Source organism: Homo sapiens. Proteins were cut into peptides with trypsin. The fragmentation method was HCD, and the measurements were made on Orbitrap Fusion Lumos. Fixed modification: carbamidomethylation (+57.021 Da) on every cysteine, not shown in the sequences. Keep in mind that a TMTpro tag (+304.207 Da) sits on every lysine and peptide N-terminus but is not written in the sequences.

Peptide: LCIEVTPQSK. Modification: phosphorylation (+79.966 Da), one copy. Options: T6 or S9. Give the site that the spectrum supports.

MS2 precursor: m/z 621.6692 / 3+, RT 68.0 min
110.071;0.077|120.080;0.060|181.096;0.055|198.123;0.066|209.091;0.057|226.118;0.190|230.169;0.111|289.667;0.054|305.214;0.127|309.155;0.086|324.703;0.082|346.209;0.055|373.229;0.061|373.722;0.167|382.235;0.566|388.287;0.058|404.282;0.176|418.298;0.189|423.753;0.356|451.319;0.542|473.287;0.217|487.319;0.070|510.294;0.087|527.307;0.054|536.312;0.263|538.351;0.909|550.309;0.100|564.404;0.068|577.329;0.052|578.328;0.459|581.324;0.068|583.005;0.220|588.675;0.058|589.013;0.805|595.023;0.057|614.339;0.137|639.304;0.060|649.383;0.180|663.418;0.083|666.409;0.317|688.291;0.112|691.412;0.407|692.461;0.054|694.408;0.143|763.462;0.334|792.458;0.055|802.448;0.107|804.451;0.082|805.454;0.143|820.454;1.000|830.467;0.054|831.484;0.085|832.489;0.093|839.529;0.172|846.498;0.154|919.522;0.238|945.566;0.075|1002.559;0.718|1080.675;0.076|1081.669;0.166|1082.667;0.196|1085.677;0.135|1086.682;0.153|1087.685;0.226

It is on T6, making the peptide LCIEVT[+79.9663]PQSK. The modification must be on T6, not on S9, to fit y4^2 at 382.235, y2 at 538.351 and y4 at 763.462.

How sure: 99%
Marked peaks: y1 at 451.319 | y2 at 538.351 | y3 at 666.409 | y4 at 763.462 | y4^2 at 382.235 | b1 at 418.298 | b2 at 578.328 | b3 at 691.412 | b4 at 820.454 | b5 at 919.522 | y3-NH3 at 649.383 | y3-H2O^2 at 324.703 | y4-H2O^2 at 373.229 | y4-NH3^2 at 373.722 | y5-H3PO4 at 846.498 | y5-H3PO4^2 at 423.753 | y6-H3PO4 at 945.566 | y6-H3PO4^2 at 473.287 | b4-H2O at 802.448 | b6-H3PO4 at 1002.559 | a3 at 663.418 | a4 at 792.458 | p-H3PO4^3 at 589.013 | PQ-CO internal at 198.123 | PQ internal at 226.118 | whole tag at 305.214